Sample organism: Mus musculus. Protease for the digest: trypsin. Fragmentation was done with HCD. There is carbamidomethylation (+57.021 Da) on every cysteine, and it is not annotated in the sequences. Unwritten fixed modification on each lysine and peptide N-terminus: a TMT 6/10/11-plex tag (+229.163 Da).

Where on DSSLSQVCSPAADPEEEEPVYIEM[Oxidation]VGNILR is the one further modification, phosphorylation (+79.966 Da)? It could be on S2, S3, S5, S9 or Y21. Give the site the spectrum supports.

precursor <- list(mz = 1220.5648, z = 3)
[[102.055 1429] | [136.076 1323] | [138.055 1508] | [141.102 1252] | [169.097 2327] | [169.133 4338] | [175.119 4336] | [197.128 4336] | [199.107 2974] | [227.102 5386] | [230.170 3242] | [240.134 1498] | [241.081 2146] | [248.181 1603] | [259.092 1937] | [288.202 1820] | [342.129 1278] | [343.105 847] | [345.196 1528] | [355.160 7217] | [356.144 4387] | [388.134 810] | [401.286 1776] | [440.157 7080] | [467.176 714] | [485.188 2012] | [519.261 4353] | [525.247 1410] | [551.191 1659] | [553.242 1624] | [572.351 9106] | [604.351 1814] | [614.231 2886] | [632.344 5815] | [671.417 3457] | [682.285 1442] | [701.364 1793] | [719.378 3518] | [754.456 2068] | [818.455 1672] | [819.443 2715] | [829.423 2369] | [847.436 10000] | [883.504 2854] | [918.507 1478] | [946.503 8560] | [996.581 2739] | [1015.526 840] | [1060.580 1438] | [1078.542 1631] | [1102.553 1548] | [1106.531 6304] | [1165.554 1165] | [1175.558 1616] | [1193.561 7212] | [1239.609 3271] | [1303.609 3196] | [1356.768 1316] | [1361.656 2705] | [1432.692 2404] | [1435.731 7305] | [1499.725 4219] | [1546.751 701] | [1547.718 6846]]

Answer: Y21 (DSSLSQVCSPAADPEEEEPVY[Phospho]IEM[Oxidation]VGNILR). Take b9 at 1193.561, y12 at 1499.725 and b13 at 1547.718: this evidence fits Y21 and not S9. Ion(s) b6 at 847.436, b7 at 946.503 and b9 at 1193.561: match for Y21, no match for S5. Localization to Y21 is in line with b6 at 847.436, b7 at 946.503 and b9 at 1193.561; localization to S3 is not.

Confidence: 0.99
Peak labels:
102.06 → imm(E)
136.08 → imm(Y)
141.10 → int. PA-CO
169.10 → int. PA
169.13 → int. PV-CO
175.12 → y1
197.13 → int. PV
199.11 → int. PE-CO
227.10 → int. PE
230.17 → whole tag
240.13 → int. PAA
241.08 → int. EE-H2O
259.09 → int. EE
288.20 → y2
342.13 → int. DPE
343.11 → int. VY[Phospho]
345.20 → b1
355.16 → int. PAAD
356.14 → int. PEE
388.13 → int. EEE
401.29 → y3
440.16 → int. PVY[Phospho]
485.19 → int. PEEE
519.26 → b3
553.24 → int. PVY[Phospho]I
572.35 → y5
604.35 → a4
614.23 → int. PEEEE
632.34 → b4
671.42 → y6
682.29 → int. PVY[Phospho]IE
701.36 → b5-H2O
719.38 → b5
754.46 → y7-CH4SO
818.46 → y7
819.44 → a6
829.42 → b6-H2O
847.44 → b6
918.51 → a7
946.50 → b7
996.58 → y9-CH4SO
1060.58 → y9
1078.54 → a8
1106.53 → b8
1175.56 → b9-H2O
1193.56 → b9
1239.61 → y10-CH4SO
1303.61 → y10
1361.66 → b11
1432.69 → b12
1435.73 → y12-CH4SO
1499.73 → y12
1547.72 → b13